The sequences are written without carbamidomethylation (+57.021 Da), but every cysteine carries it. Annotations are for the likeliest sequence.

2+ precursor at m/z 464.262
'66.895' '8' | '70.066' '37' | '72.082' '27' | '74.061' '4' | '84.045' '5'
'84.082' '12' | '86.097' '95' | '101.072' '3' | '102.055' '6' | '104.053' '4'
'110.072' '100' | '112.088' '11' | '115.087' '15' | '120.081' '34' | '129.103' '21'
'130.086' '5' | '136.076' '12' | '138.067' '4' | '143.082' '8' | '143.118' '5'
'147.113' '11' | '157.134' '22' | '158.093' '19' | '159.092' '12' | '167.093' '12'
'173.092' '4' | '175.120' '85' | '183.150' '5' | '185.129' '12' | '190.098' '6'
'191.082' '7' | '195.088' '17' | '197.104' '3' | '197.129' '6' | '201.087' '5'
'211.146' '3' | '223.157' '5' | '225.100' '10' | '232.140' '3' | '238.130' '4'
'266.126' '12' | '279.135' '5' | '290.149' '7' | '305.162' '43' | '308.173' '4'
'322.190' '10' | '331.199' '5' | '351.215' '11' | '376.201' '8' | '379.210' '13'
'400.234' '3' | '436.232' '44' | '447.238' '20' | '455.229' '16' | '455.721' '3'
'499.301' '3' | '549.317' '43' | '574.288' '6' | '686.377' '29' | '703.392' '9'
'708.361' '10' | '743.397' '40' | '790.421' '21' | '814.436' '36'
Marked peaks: y1 at 175.120, y2 at 232.140, y4 at 436.232, y6 at 686.377, y7 at 743.397, y8 at 814.436, b2 at 185.129, b4 at 379.210, b6 at 549.317, y1-NH3 at 158.093, a2 at 157.134, a4 at 351.215, GH-CO internal at 167.093, GH internal at 195.088, AGH internal at 266.126, GHL internal at 308.173, immonium L/I at 86.097, immonium H at 110.072, immonium R-NH3 at 112.088, immonium F at 120.081
Top candidate: IAGHLGFGR - 99%
PTMs: none; Formula: C42H66N14O10; Bond coverage: 8 of 8; Protein: Adenylosuccinate lyase (purB, A0ABY3ZEC3); Location: 218-226; Neutral mass: 926.509 Da; Order not fixed by the main ion series: none

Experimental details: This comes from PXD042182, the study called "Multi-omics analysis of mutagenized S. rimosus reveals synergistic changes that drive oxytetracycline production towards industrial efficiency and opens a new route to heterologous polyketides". Species of origin: Streptomyces rimosus subsp. rimosus. Recorded for this sample: material: cells. Digested with trypsin. The experiment used Q Exactive HF as its mass spectrometer. The peak lists were processed by MaxQuant, which moves fragments of known charge to their 1+ m/z.